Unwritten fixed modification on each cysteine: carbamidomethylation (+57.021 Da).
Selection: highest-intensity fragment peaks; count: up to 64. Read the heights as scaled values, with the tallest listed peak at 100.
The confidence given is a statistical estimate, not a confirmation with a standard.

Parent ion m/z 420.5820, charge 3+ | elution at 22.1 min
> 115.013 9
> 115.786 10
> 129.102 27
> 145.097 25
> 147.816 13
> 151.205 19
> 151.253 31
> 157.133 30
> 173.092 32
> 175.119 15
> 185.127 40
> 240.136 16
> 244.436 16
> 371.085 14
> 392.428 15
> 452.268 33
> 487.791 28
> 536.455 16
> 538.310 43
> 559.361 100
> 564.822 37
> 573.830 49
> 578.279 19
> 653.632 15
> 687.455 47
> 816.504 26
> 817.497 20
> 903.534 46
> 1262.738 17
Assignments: 145.097 (internal-AT-CO); 157.133 (a_2); 173.092 (internal-AT); 175.119 (y_1); 185.127 (b_2); 452.268 (y_8²⁺); 487.791 (y_9²⁺); 538.310 (y_10²⁺); 559.361 (y_5); 564.822 (y_11-H2O²⁺); 573.830 (y_11²⁺); 687.455 (y_6); 816.504 (y_7); 903.534 (y_8)
Sequences that fit:
  IATASEKGTLIR: 99%
Modified residues: none; Elemental formula: C54H98N16O18; Calculated mass: 1258.7245 Da; Mass error: -0.3 ppm; Matched intensity: 68%; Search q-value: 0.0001; Neutral mass: 1258.724 Da

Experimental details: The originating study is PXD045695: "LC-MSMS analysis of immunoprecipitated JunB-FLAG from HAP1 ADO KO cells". Source species: Homo sapiens. Conditions of this sample: strain: HAP1; material: cells; genotype: ADO knockout, transfected with JUNB-FLAG plasmid; health: chronic myelogenous leukemia derived cell line; treatment: non-targeting control siRNA; dose: 25 nM siRNA; medium: IMDM; extract: JUNB-FLAG immunoprecipitation (Flag-Trap), Arg-C digest. Peptides were fragmented with HCD and the spectra were recorded on Orbitrap Eclipse.